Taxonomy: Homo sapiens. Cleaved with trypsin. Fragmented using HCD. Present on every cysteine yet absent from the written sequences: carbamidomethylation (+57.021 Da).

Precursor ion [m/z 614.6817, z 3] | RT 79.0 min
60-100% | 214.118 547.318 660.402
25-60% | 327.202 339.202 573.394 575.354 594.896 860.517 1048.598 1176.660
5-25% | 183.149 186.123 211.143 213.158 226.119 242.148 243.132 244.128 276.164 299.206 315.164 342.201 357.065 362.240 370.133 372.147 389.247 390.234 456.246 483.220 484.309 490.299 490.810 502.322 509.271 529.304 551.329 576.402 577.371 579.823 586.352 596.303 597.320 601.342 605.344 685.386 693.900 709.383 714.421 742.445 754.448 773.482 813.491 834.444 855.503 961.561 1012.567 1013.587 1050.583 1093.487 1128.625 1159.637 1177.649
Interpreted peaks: y2 +TR = 276.16 | y3 +L = 389.25 | y4 +T = 490.30 | y5 +G = 547.32 | y6 +I = 660.40 | y7 +L = 773.48 | y8 +S = 860.52 | y9 +T = 961.56 | y10 +S = 1048.60 | y11 +Q = 1176.66 | y13^2 +PI = 693.90 | b2 +(carb)-AV = 214.12 | b3 +L = 327.20 | b4 +E = 456.25 | y5-18 = 529.30 | y11-17 = 1159.64 | y11-18^2 = 579.82 | y13-17^2 = 685.39 | y16-18^2 = 855.50 | a2 = 186.12 | a3 = 299.21 | PI-28 internal = 183.15 | PI internal = 211.14 | VL internal = 213.16 | IQ internal = 242.15 | LE internal = 243.13 | PIQ internal = 339.20 | VLE internal = 342.20
Top hit: (carb)-AVLEPIQSTSLIGTLTR, very high, 99%
Formula: C80H140N22O27
Mass error: -1.4 ppm
Matched intensity: 61%
From protein: Protein phosphatase 1 regulatory subunit 21 (PPP1R21, Q6ZMI0)
Protein positions: 635-651
Taxon: Homo sapiens
Order not shown by the fragments: A1-V2, P5-I6, T16-R17